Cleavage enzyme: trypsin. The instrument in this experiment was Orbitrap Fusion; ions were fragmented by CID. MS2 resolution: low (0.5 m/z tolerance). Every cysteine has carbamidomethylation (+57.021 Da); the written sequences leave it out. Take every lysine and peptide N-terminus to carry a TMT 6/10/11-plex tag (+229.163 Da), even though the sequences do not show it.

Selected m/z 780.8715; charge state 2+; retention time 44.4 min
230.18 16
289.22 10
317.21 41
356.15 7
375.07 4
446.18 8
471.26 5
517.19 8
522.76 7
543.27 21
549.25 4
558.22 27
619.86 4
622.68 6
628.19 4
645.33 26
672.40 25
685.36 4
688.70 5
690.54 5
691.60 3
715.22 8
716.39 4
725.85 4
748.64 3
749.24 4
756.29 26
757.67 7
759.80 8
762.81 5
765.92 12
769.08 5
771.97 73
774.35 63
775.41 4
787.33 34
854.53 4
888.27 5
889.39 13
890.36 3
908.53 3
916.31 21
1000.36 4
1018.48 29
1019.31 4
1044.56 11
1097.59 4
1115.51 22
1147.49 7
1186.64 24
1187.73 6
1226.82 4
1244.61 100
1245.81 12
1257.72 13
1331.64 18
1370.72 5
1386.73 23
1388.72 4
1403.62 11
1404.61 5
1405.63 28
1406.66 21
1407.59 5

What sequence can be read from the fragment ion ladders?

Taking the precursor at m/z 780.8715 with its charge of 2+, we get a neutral mass of 1559.728 Da.

y series read C-terminus first; origin at water plus a proton (19.018):
y? 375.07: +356.05 = a gap (residues unknown)
y? 446.18: +71.11 = A
y? 517.19: +71.01 = A
y? 645.33: +128.14 = Q
y? 774.35: +129.02 = E
y? 889.39: +115.04 = D
y? 1018.48: +129.09 = E
y? 1147.49: +129.01 = E
y? 1244.61: +97.12 = P
What is left from the last y ion to MH+: 316.13 = S with the terminal +229.16

The b series goes from the N-terminus, and its starting value is a proton (1.007):
b1 317.21: +316.20 = S with the terminal +229.16
b3 543.27: +226.06 = a gap (could be E + P, or L/I + L/I, in either order)
b4 672.40: +129.13 = E
b5 787.33: +114.93 = D
b6 916.31: +128.98 = E
b7 1044.56: +128.25 = Q
b8 1115.51: +70.95 = A
b9 1186.64: +71.13 = A
b10 1257.72: +71.08 = A
b11 1386.73: +129.01 = E
Last b ion to MH+ minus water: 156.00 = R

The matched peptide reads SPEEDEQAAAER and has a calculated mass of 1559.727 Da.

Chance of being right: 99%
Explained peaks:
a(1)	289.22
b(1)	317.21
y(3)	375.07
y(4)	446.18
y(5)	517.19
b(3)	543.27
y(6)	645.33
b(4)	672.40
y(7)-H2O	756.29
precursor-H2O 2+	771.97
y(7)	774.35
y(7) isotope	775.41
b(5)	787.33
y(8)	889.39
y(8) isotope	890.36
b(6)	916.31
y(9)-H2O	1000.36
y(9)	1018.48
y(9) isotope	1019.31
b(7)	1044.56
b(8)-H2O	1097.59
b(8)	1115.51
y(10)	1147.49
b(9)	1186.64
b(9) isotope	1187.73
y(11)	1244.61
b(10)	1257.72
b(11)	1386.73